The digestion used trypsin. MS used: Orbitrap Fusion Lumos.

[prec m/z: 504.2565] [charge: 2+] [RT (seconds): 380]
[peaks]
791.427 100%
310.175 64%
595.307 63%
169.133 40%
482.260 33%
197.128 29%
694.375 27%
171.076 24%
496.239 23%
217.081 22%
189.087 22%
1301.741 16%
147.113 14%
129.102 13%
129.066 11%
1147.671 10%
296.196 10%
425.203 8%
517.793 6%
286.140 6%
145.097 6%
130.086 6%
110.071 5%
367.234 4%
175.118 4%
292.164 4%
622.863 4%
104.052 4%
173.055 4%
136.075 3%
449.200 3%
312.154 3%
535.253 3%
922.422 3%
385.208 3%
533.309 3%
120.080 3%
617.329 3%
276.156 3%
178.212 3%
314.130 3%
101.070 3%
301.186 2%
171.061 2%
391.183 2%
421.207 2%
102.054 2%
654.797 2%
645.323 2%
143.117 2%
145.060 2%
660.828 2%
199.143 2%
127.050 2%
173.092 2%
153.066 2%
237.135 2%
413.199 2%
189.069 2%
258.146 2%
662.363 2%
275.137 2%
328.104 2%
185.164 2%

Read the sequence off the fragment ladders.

The precursor appears at m/z 504.2565 with charge 2+; its neutral mass is 1006.498 Da.

y ions: C-terminus first, starting mass water plus a proton (19.018):
y1 147.113: +128.095 = K
y2 310.175: +163.062 = Y
y3 425.203: +115.028 = D
y4 496.239: +71.036 = A
y5 595.307: +99.068 = V
y6 694.375: +99.068 = V
y7 791.427: +97.052 = P
From the last y ion to the intact peptide (MH+): 216.08 = perhaps D + T, or E + S (order unknown)

The b ladder begins at 1.007 (a proton) and is read from the N-terminus:
b2 217.081: +216.074 = perhaps D + T, or E + S (order unknown)
b3 314.130: +97.049 = P
b4 413.199: +99.069 = V

That gives [216.074]PVVADYK; these steps do not settle the rest.

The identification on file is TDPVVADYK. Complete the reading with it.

Gap 216.074 -> TD (216.075)
The whole peptide comes to 1006.497 Da, against 1006.498 measured.

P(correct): 99%
Assignments:
129.10 y1-H2O
130.09 y1-NH3
136.08 imm Y
147.11 y1
169.13 internal-PV-CO
189.09 a2
197.13 internal-PV
199.14 internal-VV
217.08 b2
286.14 a3
292.16 y2-H2O
296.20 internal-PVV
310.18 y2
312.15 internal-DPV
314.13 b3
367.23 internal-PVVA
385.21 a4
413.20 b4
425.20 y3
449.20 internal-VADY
482.26 internal-PVVAD
496.24 y4
595.31 y5
645.32 internal-PVVADY
694.38 y6
791.43 y7